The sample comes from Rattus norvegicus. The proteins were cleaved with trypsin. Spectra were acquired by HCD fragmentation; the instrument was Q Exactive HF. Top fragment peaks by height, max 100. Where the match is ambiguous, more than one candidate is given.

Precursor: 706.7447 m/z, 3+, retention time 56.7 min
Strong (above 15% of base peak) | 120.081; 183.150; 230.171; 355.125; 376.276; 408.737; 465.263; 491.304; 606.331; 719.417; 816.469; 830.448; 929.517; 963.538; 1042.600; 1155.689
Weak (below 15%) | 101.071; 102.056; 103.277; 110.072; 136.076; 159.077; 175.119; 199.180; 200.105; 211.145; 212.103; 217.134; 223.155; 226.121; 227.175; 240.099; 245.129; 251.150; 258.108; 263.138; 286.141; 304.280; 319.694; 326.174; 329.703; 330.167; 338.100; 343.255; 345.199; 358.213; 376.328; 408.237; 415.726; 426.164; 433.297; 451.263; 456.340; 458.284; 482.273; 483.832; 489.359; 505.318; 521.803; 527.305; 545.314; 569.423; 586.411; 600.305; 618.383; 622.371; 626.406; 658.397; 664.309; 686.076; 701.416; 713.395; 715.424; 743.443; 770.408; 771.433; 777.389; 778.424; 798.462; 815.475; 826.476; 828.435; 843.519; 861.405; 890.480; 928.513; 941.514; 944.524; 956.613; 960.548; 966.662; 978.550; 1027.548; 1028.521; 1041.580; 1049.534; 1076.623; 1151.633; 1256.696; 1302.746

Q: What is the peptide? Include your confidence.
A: (tmt)-DLSLGDVLLFPIDDK(tmt)
How sure: 99%

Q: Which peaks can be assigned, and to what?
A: 120.081 immonium F, 183.150 int PI-CO, 199.180 int LL-CO, 211.145 int PI, 217.134 int FP-CO, 227.175 int LL, 230.171 intact tag, 245.129 int FP, 286.141 int LGD, 326.174 int PID, 345.199 b1, 358.213 int LFP, 376.276 y1, 408.737 y5++, 458.284 b2, 482.273 y6++, 491.304 y2, 527.305 b3-H2O, 545.314 b3, 606.331 y3, 658.397 b4, 715.424 b5, 719.417 y4, 798.462 y5-H2O, 816.469 y5, 830.448 b6, 929.517 b7, 963.538 y6, 1042.600 b8, 1076.623 y7, 1155.689 b9, 1302.746 b10